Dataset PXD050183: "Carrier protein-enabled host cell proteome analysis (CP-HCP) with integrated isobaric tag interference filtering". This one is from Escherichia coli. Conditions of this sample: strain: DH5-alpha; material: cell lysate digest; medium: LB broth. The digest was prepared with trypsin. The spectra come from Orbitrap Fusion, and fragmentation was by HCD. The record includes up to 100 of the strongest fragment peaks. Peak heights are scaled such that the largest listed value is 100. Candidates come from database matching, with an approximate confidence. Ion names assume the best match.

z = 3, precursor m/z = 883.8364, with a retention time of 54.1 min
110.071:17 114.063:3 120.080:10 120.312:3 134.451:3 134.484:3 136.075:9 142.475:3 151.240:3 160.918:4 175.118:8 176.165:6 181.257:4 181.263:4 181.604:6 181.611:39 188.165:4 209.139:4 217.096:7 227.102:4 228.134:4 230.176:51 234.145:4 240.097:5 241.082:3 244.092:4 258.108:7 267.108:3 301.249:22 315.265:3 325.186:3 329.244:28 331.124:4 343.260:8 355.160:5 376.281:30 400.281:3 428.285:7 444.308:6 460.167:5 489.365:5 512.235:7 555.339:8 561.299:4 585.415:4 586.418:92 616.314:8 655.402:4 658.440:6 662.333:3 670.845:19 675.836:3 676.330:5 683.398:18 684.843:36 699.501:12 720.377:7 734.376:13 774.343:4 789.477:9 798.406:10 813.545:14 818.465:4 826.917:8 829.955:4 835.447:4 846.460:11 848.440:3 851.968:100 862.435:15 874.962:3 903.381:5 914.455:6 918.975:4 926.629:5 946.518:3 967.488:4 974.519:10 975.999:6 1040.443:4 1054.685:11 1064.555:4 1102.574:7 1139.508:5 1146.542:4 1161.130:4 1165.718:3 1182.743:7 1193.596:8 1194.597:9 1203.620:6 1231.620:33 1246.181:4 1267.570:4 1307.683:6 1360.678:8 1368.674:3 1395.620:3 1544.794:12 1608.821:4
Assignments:
  110.071 imm H
  136.075 imm Y
  227.102 int(PE)
  228.134 int(VQ)
  240.097 int(EQ-H2O)
  258.108 int(EQ)
  267.108 int(EH)
  301.249 a1
  325.186 int(NIP)
  329.244 b1
  355.160 int(PEQ)
  376.281 y1
  489.365 y2
  555.339 b3
  586.418 y3
  655.402 a4
  675.836 b9-H2O++
  676.330 b9-NH3++
  683.398 b4
  684.843 b9++
  699.501 y4
  734.376 b10++
  774.343 int(PEQYQQ)
  798.406 b11++
  813.545 y5
  818.465 a5
  826.917 b12++
  846.460 b5
  862.435 b13++
  918.975 b14++
  926.629 y6
  946.518 a6
  967.488 b15-NH3++
  974.519 b6
  975.999 b15++
  1054.685 y8
  1102.574 b7
  1161.130 y18++
  1165.718 y9-NH3
  1182.743 y9
  1203.620 a8
  1231.620 b8
  1368.674 b9
Proposed peptide: (+229.16)-VPEQYQQEHVQGAINIPLK(+229.16)
ID confidence: 99%
Molecular formula: C114[13C]8H195N29[15N]2O34
Monoisotopic mass: 2648.4692 Da
Error: +6.9 ppm
Matched intensity: 51%
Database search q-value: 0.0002
Protein match: Thiosulfate sulfurtransferase PspE (pspE, P23857)
Residues: 28-46
Species: Escherichia coli
Order not fixed by the main ion series: P2-E3